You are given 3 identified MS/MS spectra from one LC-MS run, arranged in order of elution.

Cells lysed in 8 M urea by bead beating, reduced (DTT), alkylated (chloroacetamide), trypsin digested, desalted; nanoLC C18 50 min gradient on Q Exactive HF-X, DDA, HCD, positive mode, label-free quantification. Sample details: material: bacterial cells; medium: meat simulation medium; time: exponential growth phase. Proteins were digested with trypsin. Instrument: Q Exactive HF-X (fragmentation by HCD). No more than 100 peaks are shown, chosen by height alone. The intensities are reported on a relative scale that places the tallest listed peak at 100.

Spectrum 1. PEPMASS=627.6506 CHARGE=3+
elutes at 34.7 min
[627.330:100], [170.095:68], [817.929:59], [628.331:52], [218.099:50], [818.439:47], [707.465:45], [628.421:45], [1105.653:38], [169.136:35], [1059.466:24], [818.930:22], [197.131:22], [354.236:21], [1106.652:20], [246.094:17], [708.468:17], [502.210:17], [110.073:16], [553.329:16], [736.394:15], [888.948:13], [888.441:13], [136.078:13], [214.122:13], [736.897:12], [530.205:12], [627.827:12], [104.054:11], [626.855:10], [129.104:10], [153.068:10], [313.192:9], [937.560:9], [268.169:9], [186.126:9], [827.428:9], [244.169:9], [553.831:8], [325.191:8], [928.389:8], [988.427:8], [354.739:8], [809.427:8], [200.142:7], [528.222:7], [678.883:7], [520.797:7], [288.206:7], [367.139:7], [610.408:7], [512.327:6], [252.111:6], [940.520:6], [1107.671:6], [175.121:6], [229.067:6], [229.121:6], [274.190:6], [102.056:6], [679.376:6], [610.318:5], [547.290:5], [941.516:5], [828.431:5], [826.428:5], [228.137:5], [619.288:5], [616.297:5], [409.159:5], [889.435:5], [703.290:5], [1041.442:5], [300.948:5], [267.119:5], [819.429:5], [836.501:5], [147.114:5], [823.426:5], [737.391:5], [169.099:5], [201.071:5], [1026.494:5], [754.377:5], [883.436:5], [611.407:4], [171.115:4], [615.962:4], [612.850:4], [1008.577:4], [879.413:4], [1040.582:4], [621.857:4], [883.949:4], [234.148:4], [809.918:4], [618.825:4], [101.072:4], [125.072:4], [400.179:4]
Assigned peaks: y1 +K 147.114, y2 +P 244.169, y5 +PRI 610.408, y6 +P 707.465, y6++ 354.236, y7 +E 836.501, y8 +T 937.560, y10 +PA 1105.653, y10++ 553.329, y11++ +H 621.857, y12++ +N 678.883, y13++ +D 736.394, y14++ +Y 817.929, y15++ +M 883.436, b2 +NM 246.094, b3 +Y 409.159, y1-H2O 129.104, y11-H2O++ 612.850, y14-NH3++ 809.427, b2-NH3 229.067, a2 218.099, int(PA) 169.099, int(NH) 252.111, int(DNH) 367.139, int(YDNH) 530.205, imm. E 102.056, imm. M 104.054, imm. H 110.073, imm. Y 136.078, y6++ 13C 354.739, y10++ 13C 553.831, y5 13C 611.407, y6 13C 708.468, y13++ 13C 736.897, y10 13C 1106.652
Peptide call: NMYDNHPATEPPRIPK as its M+1 isotope
P(correct): 99%
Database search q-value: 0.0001
Neutral mass: 1879.930 Da (M+1 peak)

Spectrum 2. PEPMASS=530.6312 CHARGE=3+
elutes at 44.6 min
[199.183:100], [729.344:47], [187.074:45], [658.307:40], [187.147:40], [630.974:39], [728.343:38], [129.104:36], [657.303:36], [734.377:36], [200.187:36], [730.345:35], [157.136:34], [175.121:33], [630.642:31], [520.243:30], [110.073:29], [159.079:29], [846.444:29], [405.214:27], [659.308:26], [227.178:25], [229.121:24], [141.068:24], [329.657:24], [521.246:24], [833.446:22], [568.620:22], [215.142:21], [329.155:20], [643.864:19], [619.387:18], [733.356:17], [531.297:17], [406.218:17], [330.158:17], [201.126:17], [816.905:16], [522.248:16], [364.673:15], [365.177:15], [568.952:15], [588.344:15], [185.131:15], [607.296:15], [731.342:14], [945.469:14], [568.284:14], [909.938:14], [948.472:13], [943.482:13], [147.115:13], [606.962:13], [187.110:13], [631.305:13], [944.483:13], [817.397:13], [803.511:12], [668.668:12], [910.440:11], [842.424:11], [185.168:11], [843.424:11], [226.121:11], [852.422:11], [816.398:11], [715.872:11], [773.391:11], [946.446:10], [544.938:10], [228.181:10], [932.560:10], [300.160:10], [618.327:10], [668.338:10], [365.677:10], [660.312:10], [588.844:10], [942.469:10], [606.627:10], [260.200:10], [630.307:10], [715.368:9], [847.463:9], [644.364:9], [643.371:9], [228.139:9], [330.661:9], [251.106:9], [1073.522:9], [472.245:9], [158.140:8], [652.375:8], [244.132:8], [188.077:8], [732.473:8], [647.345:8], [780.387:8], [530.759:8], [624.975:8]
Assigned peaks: y1 +K 147.115, y6 619.387, y7 +L 732.473, y8 +A 803.511, y9 +E 932.560, y12++ +GSV 588.344, y13++ +Q 652.375, b2 +AD 187.074, y1-H2O 129.104, y13-H2O++ 643.371, y13-NH3++ 643.864, a2 159.079, b2 13C 188.077, y12++ 13C 588.844, y13-NH3++ 13C 644.364
Peptide call: ADVQGSVEALSGSLKK as its M+1 isotope
P(correct): 90%
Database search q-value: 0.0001
Neutral mass: 1588.872 Da (M+1 peak)

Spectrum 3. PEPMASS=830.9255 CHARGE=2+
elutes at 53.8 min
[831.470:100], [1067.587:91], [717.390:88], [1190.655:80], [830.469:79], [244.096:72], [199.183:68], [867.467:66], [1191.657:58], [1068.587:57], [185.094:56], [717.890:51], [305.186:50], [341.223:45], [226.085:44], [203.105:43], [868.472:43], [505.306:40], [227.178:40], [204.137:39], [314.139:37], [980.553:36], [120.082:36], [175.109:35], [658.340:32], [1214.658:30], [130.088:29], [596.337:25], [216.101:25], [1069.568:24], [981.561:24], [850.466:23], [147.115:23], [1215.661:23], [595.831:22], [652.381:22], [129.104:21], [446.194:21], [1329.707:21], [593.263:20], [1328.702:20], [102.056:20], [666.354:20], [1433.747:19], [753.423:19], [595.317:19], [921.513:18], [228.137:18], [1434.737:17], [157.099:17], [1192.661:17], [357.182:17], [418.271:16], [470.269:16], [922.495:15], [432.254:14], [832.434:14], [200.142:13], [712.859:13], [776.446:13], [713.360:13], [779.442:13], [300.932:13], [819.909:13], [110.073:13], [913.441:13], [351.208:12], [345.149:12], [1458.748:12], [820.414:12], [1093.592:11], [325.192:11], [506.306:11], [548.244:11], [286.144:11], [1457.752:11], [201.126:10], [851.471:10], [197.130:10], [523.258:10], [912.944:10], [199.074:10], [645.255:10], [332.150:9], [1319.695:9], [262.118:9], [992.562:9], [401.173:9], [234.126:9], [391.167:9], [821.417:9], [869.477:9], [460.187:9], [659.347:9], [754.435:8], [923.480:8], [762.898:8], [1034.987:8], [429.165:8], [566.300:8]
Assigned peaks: y1 +K 147.115, y2 +G 204.137, y3 +T 305.186, y4 +L 418.271, y5 +S 505.306, y6 +F 652.381, y7 +T 753.423, y8 +N 867.467, y9 +I 980.553, y10 +S 1067.587, y11 +F 1214.658, y12 +N 1328.702, y13 +E 1457.752, b2 +TT 203.105, b3 +E 332.150, b4 +N 446.194, b5 +F 593.263, y1-H2O 129.104, y1-NH3 130.088, b2-H2O 185.094, b3-H2O 314.139, b4-NH3 429.165, a2 175.109, int(ENF) 391.167, imm. E 102.056, imm. F 120.082, y5 13C 506.306, y8 13C 868.472, y8 13C2 869.477, y9 13C 981.561, y10 13C 1068.587, y11 13C 1215.661, y12 13C 1329.707, y13 13C 1458.748
Peptide call: TTENFSINTFSLTGK as its M+1 isotope
P(correct): 99%
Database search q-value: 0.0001
Protein match: 2-deoxy-D-gluconate 3-dehydrogenase (C122C_1787, A0A9Q3SW98)
Species: Leuconostoc gasicomitatum
Neutral mass: 1659.836 Da (M+1 peak)